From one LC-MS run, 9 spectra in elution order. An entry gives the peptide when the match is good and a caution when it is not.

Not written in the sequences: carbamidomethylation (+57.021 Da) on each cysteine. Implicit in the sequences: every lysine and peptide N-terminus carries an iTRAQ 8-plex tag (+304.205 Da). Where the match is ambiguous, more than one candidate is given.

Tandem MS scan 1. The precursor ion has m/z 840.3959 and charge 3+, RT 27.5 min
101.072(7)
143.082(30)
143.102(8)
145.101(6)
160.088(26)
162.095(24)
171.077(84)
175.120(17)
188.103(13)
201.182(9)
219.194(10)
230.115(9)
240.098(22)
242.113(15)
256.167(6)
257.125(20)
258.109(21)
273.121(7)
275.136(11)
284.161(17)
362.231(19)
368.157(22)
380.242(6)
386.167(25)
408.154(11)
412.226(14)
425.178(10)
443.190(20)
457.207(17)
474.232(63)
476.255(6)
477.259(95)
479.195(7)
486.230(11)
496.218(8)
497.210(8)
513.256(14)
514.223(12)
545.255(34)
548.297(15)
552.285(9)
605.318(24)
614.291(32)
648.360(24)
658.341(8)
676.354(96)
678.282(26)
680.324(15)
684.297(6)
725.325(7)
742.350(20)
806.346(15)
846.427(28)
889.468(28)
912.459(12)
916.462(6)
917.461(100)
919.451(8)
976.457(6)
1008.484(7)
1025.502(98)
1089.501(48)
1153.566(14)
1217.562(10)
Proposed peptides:
  GDAGAP[+15.9949]GAP[+15.9949]GSQGAP[+15.9949]GLQGM[+15.9949]P[+15.9949]GER [75%]
Peak identities:
101.072(7) Q immonium
143.082(30) int(P[+15.9949]G-28)
143.102(8) ?
145.101(6) ?
160.088(26) ?
162.095(24) ?
171.077(84) int(P[+15.9949]G)
175.120(17) y1
188.103(13) ?
201.182(9) ?
219.194(10) ?
230.115(9) ?
240.098(22) int(P[+15.9949]GS-18)
242.113(15) int(GAP[+15.9949])
256.167(6) ?
257.125(20) int(QGA)
258.109(21) int(P[+15.9949]GS)
273.121(7) int(GSQ)
275.136(11) ?
284.161(17) int(P[+15.9949]GL)
362.231(19) b1
368.157(22) ?
380.242(6) ?
386.167(25) int(P[+15.9949]GSQ)
408.154(11) ?
412.226(14) ?
425.178(10) ?
443.190(20) int(P[+15.9949]GSQG)
457.207(17) y4-17
474.232(63) y4
476.255(6) ?
477.259(95) b2
479.195(7) ?
486.230(11) ?
496.218(8) ?
497.210(8) ?
513.256(14) y10-64(2+)
514.223(12) int(P[+15.9949]GSQGA)
545.255(34) y10(2+)
548.297(15) b3
552.285(9) ?
605.318(24) b4
614.291(32) y6-64
648.360(24) a5
658.341(8) b5-18
676.354(96) b5
678.282(26) y6
680.324(15) ?
684.297(6) ?
725.325(7) ?
742.350(20) y7-64
806.346(15) y7
846.427(28) b7
889.468(28) a8
912.459(12) y9-64
916.462(6) ?
917.461(100) b8
919.451(8) ?
976.457(6) y9
1008.484(7) ?
1025.502(98) y10-64
1089.501(48) y10
1153.566(14) y12-64
1217.562(10) y12

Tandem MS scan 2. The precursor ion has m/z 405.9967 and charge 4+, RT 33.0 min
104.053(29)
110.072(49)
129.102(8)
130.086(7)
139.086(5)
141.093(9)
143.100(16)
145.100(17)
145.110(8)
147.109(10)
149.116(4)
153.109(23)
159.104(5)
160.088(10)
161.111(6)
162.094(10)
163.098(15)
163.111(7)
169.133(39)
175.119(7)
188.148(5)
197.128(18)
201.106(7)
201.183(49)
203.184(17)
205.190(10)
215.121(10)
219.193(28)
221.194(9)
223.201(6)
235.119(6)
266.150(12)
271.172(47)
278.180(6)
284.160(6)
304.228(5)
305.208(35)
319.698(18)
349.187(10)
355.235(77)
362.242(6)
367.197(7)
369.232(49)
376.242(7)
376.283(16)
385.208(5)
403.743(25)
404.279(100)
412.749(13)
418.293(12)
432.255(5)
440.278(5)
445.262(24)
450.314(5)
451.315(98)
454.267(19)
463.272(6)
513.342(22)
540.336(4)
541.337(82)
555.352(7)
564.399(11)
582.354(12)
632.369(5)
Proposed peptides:
  VHPVSTMIK via the M+1 peak [99%]
Peak identities:
104.053(29) M immonium
110.072(49) H immonium
129.102(8) ?
130.086(7) ?
139.086(5) ?
141.093(9) ?
143.100(16) ?
145.100(17) ?
145.110(8) ?
147.109(10) ?
149.116(4) ?
153.109(23) ?
159.104(5) ?
160.088(10) ?
161.111(6) ?
162.094(10) ?
163.098(15) ?
163.111(7) ?
169.133(39) int(PV-28)
175.119(7) ?
188.148(5) ?
197.128(18) int(PV)
201.106(7) ?
201.183(49) ?
203.184(17) ?
205.190(10) ?
215.121(10) ?
219.193(28) ?
221.194(9) ?
223.201(6) ?
235.119(6) int(HP)
266.150(12) int(PVS-18)
271.172(47) b2(2+)
278.180(6) ?
284.160(6) int(PVS)
304.228(5) ?
305.208(35) ?
319.698(18) b3(2+)
349.187(10) ?
355.235(77) ?
362.242(6) ?
367.197(7) ?
369.232(49) b4(2+)
376.242(7) ?
376.283(16) a1
385.208(5) int(PVST)
403.743(25) b5-18(2+)
404.279(100) b1
412.749(13) b5(2+)
418.293(12) ?
432.255(5) ?
440.278(5) ?
445.262(24) ?
450.314(5) ?
451.315(98) y1
454.267(19) b6-18(2+)
463.272(6) b6(2+)
513.342(22) a2
540.336(4) ?
541.337(82) b2
555.352(7) ?
564.399(11) y2
582.354(12) ?
632.369(5) ?

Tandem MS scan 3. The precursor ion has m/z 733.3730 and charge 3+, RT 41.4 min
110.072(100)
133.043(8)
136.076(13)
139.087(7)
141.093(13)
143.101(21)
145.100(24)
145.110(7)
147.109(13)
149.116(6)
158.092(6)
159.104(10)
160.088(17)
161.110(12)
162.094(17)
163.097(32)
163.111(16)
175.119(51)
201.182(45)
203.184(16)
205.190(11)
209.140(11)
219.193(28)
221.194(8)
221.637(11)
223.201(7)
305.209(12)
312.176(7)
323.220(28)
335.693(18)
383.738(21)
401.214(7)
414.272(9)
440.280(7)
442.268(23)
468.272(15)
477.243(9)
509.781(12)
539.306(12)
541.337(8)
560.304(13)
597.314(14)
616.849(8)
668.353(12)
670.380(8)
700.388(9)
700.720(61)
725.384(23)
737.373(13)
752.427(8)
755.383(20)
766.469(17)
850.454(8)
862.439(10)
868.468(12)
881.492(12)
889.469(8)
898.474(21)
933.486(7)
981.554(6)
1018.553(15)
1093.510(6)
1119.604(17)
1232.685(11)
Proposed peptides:
  HVEMTSLCAHWQVHR via the M+3 peak [99%]
Peak identities:
110.072(100) H immonium
133.043(8) C(cam) immonium
136.076(13) ?
139.087(7) ?
141.093(13) ?
143.101(21) ?
145.100(24) ?
145.110(7) ?
147.109(13) ?
149.116(6) ?
158.092(6) y1-17
159.104(10) ?
160.088(17) ?
161.110(12) ?
162.094(17) ?
163.097(32) ?
163.111(16) ?
175.119(51) y1
201.182(45) ?
203.184(16) ?
205.190(11) ?
209.140(11) ?
219.193(28) ?
221.194(8) ?
221.637(11) b1(2+)
223.201(7) ?
305.209(12) intact tag
312.176(7) y2
323.220(28) ?
335.693(18) b3(2+)
383.738(21) ?
401.214(7) b4(2+)
414.272(9) a1
440.280(7) ?
442.268(23) b1
468.272(15) ?
477.243(9) ?
509.781(12) ?
539.306(12) y4
541.337(8) b2
560.304(13) ?
597.314(14) ?
616.849(8) ?
668.353(12) ?
670.380(8) b3
700.388(9) ?
700.720(61) ?
725.384(23) y5
737.373(13) ?
752.427(8) ?
755.383(20) ?
766.469(17) ?
850.454(8) ?
862.439(10) y6
868.468(12) ?
881.492(12) ?
889.469(8) ?
898.474(21) ?
933.486(7) y7
981.554(6) ?
1018.553(15) ?
1093.510(6) y8
1119.604(17) ?
1232.685(11) ?

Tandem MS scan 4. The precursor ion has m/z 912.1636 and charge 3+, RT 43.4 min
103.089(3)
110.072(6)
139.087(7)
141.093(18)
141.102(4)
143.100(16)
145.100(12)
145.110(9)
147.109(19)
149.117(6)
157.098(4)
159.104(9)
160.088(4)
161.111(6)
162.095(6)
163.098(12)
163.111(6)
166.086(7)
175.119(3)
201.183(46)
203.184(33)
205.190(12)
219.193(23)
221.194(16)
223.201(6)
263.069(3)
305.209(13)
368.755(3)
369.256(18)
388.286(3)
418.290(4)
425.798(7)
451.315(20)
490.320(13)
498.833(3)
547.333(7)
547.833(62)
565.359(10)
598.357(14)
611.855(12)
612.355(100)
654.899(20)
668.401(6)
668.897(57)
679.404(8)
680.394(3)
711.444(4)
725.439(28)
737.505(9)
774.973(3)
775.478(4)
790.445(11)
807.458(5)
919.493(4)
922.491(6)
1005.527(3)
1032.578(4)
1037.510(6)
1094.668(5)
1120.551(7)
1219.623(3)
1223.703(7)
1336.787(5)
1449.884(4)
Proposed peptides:
  KLEDEILVM[+15.9949]DDQNNK via the M+2 peak [99%]
Peak identities:
103.089(3) ?
110.072(6) ?
139.087(7) ?
141.093(18) ?
141.102(4) ?
143.100(16) ?
145.100(12) ?
145.110(9) ?
147.109(19) ?
149.117(6) ?
157.098(4) ?
159.104(9) ?
160.088(4) ?
161.111(6) ?
162.095(6) ?
163.098(12) ?
163.111(6) ?
166.086(7) ?
175.119(3) ?
201.183(46) ?
203.184(33) ?
205.190(12) ?
219.193(23) ?
221.194(16) ?
223.201(6) ?
263.069(3) int(M[+15.9949]D)
305.209(13) intact tag
368.755(3) ?
369.256(18) b1(2+)
388.286(3) ?
418.290(4) ?
425.798(7) b2(2+)
451.315(20) y1
490.320(13) b3(2+)
498.833(3) ?
547.333(7) ?
547.833(62) b4(2+)
565.359(10) y2
598.357(14) ?
611.855(12) ?
612.355(100) b5(2+)
654.899(20) ?
668.401(6) ?
668.897(57) b6(2+)
679.404(8) y3
680.394(3) ?
711.444(4) ?
725.439(28) b7(2+)
737.505(9) b1
774.973(3) b8(2+)
775.478(4) b8(2+) 13C
790.445(11) ?
807.458(5) y4
919.493(4) ?
922.491(6) y5
1005.527(3) ?
1032.578(4) ?
1037.510(6) y6
1094.668(5) b4
1120.551(7) y7-64
1219.623(3) y8-64
1223.703(7) b5
1336.787(5) b6
1449.884(4) ?

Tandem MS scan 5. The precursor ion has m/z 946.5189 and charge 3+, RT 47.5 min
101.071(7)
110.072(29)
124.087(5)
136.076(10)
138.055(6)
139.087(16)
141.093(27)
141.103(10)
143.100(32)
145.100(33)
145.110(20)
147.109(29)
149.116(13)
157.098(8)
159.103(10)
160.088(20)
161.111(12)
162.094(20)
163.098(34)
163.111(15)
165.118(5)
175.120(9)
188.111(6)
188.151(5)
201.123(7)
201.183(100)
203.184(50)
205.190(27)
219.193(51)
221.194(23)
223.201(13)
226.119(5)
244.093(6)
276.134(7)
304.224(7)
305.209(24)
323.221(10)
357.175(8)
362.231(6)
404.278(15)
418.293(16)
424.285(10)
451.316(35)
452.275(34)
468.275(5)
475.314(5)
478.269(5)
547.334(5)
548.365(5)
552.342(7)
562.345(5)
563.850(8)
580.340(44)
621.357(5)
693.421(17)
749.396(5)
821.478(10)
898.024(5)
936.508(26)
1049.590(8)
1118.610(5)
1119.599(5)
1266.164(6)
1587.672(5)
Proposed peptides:
  FQIQDISVETEDNKEK via the M+2 peak [98%]
Peak identities:
101.071(7) Q immonium
110.072(29) ?
124.087(5) ?
136.076(10) ?
138.055(6) ?
139.087(16) ?
141.093(27) ?
141.103(10) ?
143.100(32) ?
145.100(33) ?
145.110(20) ?
147.109(29) ?
149.116(13) ?
157.098(8) ?
159.103(10) ?
160.088(20) ?
161.111(12) ?
162.094(20) ?
163.098(34) ?
163.111(15) ?
165.118(5) ?
175.120(9) ?
188.111(6) ?
188.151(5) ?
201.123(7) ?
201.183(100) ?
203.184(50) ?
205.190(27) ?
219.193(51) ?
221.194(23) ?
223.201(13) ?
226.119(5) ?
244.093(6) ?
276.134(7) ?
304.224(7) ?
305.209(24) intact tag
323.221(10) ?
357.175(8) int(IQD)
362.231(6) ?
404.278(15) ?
418.293(16) ?
424.285(10) a1
451.316(35) y1
452.275(34) b1
468.275(5) ?
475.314(5) ?
478.269(5) ?
547.334(5) ?
548.365(5) ?
552.342(7) a2
562.345(5) y2-18
563.850(8) y4(2+)
580.340(44) b2
621.357(5) y5(2+)
693.421(17) b3
749.396(5) ?
821.478(10) b4
898.024(5) ?
936.508(26) b5
1049.590(8) b6
1118.610(5) b7-18
1119.599(5) b7-17
1266.164(6) ?
1587.672(5) ?

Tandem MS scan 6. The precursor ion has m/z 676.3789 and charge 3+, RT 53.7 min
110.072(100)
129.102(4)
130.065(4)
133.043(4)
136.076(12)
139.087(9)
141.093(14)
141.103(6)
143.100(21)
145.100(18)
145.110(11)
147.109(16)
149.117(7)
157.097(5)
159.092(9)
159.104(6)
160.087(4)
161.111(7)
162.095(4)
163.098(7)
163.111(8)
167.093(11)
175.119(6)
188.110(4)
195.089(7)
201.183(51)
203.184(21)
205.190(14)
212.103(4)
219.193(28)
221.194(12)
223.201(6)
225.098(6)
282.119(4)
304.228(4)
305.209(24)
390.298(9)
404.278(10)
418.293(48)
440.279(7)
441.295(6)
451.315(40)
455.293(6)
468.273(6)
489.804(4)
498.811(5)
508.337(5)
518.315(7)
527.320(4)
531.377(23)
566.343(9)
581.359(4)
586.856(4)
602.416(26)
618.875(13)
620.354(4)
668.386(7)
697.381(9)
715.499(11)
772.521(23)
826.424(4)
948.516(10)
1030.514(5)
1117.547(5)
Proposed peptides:
  IIALGHSGFEMDK via the M+1 peak [99%]
Peak identities:
110.072(100) H immonium
129.102(4) ?
130.065(4) ?
133.043(4) ?
136.076(12) ?
139.087(9) ?
141.093(14) ?
141.103(6) ?
143.100(21) ?
145.100(18) ?
145.110(11) ?
147.109(16) ?
149.117(7) ?
157.097(5) ?
159.092(9) ?
159.104(6) ?
160.087(4) ?
161.111(7) ?
162.095(4) ?
163.098(7) ?
163.111(8) ?
167.093(11) int(GH-28)
175.119(6) ?
188.110(4) ?
195.089(7) int(GH)
201.183(51) ?
203.184(21) ?
205.190(14) ?
212.103(4) ?
219.193(28) ?
221.194(12) ?
223.201(6) ?
225.098(6) int(HS)
282.119(4) int(GHS)
304.228(4) ?
305.209(24) intact tag
390.298(9) a1
404.278(10) ?
418.293(48) b1
440.279(7) ?
441.295(6) ?
451.315(40) y1
455.293(6) b6(2+)
468.273(6) ?
489.804(4) b7-18(2+)
498.811(5) b7(2+)
508.337(5) ?
518.315(7) b8-18(2+)
527.320(4) b8(2+)
531.377(23) b2
566.343(9) y2
581.359(4) ?
586.856(4) ?
602.416(26) b3
618.875(13) ?
620.354(4) ?
668.386(7) ?
697.381(9) y3
715.499(11) b4
772.521(23) b5
826.424(4) y4
948.516(10) ?
1030.514(5) y6
1117.547(5) y7

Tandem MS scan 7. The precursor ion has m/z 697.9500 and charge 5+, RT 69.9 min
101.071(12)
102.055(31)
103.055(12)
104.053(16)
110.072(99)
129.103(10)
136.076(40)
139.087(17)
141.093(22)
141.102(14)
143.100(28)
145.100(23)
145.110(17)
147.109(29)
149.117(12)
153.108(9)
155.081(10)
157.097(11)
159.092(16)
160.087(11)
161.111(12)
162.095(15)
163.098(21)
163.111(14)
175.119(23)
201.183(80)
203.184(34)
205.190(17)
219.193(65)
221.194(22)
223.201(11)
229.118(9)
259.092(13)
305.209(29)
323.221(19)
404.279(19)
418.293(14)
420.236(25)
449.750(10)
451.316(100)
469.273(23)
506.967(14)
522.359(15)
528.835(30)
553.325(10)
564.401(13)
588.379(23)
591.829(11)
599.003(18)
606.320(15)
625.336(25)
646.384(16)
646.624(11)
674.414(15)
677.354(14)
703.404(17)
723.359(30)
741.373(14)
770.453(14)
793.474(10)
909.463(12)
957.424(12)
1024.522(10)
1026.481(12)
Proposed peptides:
  DFSSVEGVSMEPGTFNVFPCYQLHK via the M+2 peak [55%]
Peak identities:
101.071(12) Q immonium
102.055(31) E immonium
103.055(12) ?
104.053(16) M immonium
110.072(99) H immonium
129.103(10) ?
136.076(40) Y immonium
139.087(17) ?
141.093(22) ?
141.102(14) ?
143.100(28) ?
145.100(23) ?
145.110(17) ?
147.109(29) ?
149.117(12) ?
153.108(9) ?
155.081(10) ?
157.097(11) ?
159.092(16) ?
160.087(11) ?
161.111(12) ?
162.095(15) ?
163.098(21) ?
163.111(14) ?
175.119(23) ?
201.183(80) ?
203.184(34) ?
205.190(17) ?
219.193(65) ?
221.194(22) ?
223.201(11) ?
229.118(9) ?
259.092(13) ?
305.209(29) ?
323.221(19) ?
404.279(19) ?
418.293(14) ?
420.236(25) b1
449.750(10) ?
451.316(100) y1
469.273(23) ?
506.967(14) ?
522.359(15) ?
528.835(30) ?
553.325(10) ?
564.401(13) ?
588.379(23) y2
591.829(11) ?
599.003(18) ?
606.320(15) ?
625.336(25) y7(2+)
646.384(16) ?
646.624(11) ?
674.414(15) ?
677.354(14) ?
703.404(17) ?
723.359(30) b4-18
741.373(14) b4
770.453(14) ?
793.474(10) ?
909.463(12) ?
957.424(12) ?
1024.522(10) ?
1026.481(12) ?

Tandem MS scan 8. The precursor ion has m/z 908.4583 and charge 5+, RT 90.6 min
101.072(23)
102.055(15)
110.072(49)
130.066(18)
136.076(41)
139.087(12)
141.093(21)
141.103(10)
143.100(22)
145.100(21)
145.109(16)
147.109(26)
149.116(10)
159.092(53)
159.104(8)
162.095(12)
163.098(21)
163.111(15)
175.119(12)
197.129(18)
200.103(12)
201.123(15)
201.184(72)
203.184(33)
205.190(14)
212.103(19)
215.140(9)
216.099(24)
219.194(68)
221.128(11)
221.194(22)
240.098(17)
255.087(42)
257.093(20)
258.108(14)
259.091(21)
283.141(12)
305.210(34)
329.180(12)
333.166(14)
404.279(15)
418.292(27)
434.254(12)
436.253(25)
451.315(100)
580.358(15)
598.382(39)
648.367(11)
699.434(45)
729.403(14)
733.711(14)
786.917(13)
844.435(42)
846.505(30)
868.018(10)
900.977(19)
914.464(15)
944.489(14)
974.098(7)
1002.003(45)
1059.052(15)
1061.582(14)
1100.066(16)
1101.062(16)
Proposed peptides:
  EALKDEYDDLSDLTAAQQETLSDWESQFTFK via the M+2 peak [85%]
Peak identities:
101.072(23) Q immonium
102.055(15) E immonium
110.072(49) ?
130.066(18) ?
136.076(41) Y immonium
139.087(12) ?
141.093(21) ?
141.103(10) ?
143.100(22) ?
145.100(21) ?
145.109(16) ?
147.109(26) ?
149.116(10) ?
159.092(53) W immonium
159.104(8) ?
162.095(12) ?
163.098(21) ?
163.111(15) ?
175.119(12) ?
197.129(18) ?
200.103(12) ?
201.123(15) ?
201.184(72) ?
203.184(33) ?
205.190(14) ?
212.103(19) ?
215.140(9) ?
216.099(24) ?
219.194(68) ?
221.128(11) ?
221.194(22) ?
240.098(17) ?
255.087(42) ?
257.093(20) ?
258.108(14) ?
259.091(21) ?
283.141(12) ?
305.210(34) intact tag
329.180(12) ?
333.166(14) ?
404.279(15) ?
418.292(27) ?
434.254(12) b1
436.253(25) ?
451.315(100) y1
580.358(15) ?
598.382(39) y2
648.367(11) ?
699.434(45) y3
729.403(14) b7(2+)
733.711(14) ?
786.917(13) b8(2+)
844.435(42) b9(2+)
846.505(30) y4
868.018(10) ?
900.977(19) b10(2+)
914.464(15) ?
944.489(14) b11(2+)
974.098(7) ?
1002.003(45) b12(2+)
1059.052(15) ?
1061.582(14) y6
1100.066(16) b14-18(2+)
1101.062(16) ?

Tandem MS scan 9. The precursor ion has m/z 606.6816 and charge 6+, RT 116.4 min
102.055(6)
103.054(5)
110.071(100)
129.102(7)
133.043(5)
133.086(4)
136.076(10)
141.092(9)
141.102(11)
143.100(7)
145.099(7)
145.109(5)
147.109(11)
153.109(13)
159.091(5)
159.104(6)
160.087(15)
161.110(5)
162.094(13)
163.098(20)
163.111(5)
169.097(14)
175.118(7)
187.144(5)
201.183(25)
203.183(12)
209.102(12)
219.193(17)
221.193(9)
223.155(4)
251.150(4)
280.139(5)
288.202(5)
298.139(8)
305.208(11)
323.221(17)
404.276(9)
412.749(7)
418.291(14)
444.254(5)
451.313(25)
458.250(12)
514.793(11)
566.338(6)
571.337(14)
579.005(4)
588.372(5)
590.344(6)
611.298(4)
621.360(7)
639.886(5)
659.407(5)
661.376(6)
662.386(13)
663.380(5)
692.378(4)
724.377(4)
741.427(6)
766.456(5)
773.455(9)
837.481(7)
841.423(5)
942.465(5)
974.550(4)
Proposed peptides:
  LLSHCLLVTLAAHLPAEFTPAVHASLDK via the M+2 peak [90%]
Peak identities:
102.055(6) E immonium
103.054(5) ?
110.071(100) H immonium
129.102(7) ?
133.043(5) C(cam) immonium
133.086(4) ?
136.076(10) ?
141.092(9) ?
141.102(11) ?
143.100(7) ?
145.099(7) ?
145.109(5) ?
147.109(11) ?
153.109(13) ?
159.091(5) ?
159.104(6) ?
160.087(15) ?
161.110(5) ?
162.094(13) ?
163.098(20) ?
163.111(5) ?
169.097(14) ?
175.118(7) ?
187.144(5) ?
201.183(25) ?
203.183(12) ?
209.102(12) ?
219.193(17) ?
221.193(9) ?
223.155(4) ?
251.150(4) ?
280.139(5) int(AAH)
288.202(5) ?
298.139(8) int(PAE)
305.208(11) intact tag
323.221(17) ?
404.276(9) ?
412.749(7) ?
418.291(14) b1
444.254(5) ?
451.313(25) y1
458.250(12) b5(2+)
514.793(11) b6(2+)
566.338(6) y2
571.337(14) b7(2+)
579.005(4) ?
588.372(5) ?
590.344(6) ?
611.298(4) ?
621.360(7) y9(2+)
639.886(5) ?
659.407(5) ?
661.376(6) ?
662.386(13) b9-18(2+)
663.380(5) y10-17(2+)
692.378(4) ?
724.377(4) ?
741.427(6) ?
766.456(5) y4
773.455(9) ?
837.481(7) y5
841.423(5) ?
942.465(5) ?
974.550(4) y6

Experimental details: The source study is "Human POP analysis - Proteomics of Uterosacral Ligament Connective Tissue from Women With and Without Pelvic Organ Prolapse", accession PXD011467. The sample derives from Homo sapiens. Conditions of this sample: material: uterosacral ligament connective tissue. Peptides were produced with trypsin as the protease. MS/MS acquired on Q Exactive.